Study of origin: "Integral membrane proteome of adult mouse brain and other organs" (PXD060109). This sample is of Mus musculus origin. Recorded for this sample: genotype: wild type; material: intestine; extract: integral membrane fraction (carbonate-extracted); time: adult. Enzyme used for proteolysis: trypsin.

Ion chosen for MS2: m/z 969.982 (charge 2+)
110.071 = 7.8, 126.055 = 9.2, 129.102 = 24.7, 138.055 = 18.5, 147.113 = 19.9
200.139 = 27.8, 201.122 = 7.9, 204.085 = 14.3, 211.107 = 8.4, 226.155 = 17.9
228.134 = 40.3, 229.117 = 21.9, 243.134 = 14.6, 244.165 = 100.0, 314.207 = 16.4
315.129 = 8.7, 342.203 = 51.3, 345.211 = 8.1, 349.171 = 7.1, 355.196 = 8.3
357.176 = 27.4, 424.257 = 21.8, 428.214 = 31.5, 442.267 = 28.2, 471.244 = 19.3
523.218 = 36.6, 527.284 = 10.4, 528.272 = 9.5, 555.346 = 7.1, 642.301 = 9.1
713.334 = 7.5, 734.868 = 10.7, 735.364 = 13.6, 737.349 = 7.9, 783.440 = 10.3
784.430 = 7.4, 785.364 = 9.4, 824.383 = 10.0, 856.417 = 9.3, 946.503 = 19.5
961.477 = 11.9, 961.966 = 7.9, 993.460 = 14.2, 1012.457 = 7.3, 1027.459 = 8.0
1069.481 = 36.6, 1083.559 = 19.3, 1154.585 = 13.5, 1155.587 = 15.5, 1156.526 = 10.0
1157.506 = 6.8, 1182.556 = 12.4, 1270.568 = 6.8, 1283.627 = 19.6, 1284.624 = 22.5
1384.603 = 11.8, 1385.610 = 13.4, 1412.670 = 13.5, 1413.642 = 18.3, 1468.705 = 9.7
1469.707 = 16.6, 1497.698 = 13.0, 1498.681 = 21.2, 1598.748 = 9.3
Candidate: [Formyl]-SLLEGQEAHYNNLPTPK - fair; else S[Formyl]LLEGQEAHYNNLPTPK - speculative
These differ only in where the modification sits.
Species: Mus musculus
Interpreted peaks (first sequence):
147.113  y1
244.165  y2
345.211  y3
442.267  y4
555.346  y5
783.440  y7
946.503  y8
1083.559  y9
1154.585  y10
1283.627  y11
1468.705  y13
734.868  y13^2
229.117  b2
342.203  b3
471.244  b4
528.272  b5
785.364  b7
856.417  b8
993.460  b9
1156.526  b10
1270.568  b11
1384.603  b12
1497.698  b13
129.102  y1-H2O
226.155  y2-H2O
424.257  y4-H2O
211.107  b2-H2O
201.122  a2
314.207  a3
1469.707  a13
961.477  p-NH3^2
200.139  int NL-CO
228.134  int NL
243.134  int LE
315.129  int EGQ
428.214  int LEGQ
110.071  immonium H
735.364  y13^2 iso1
1155.587  y10 iso1
1284.624  y11 iso1
1385.610  b12 iso1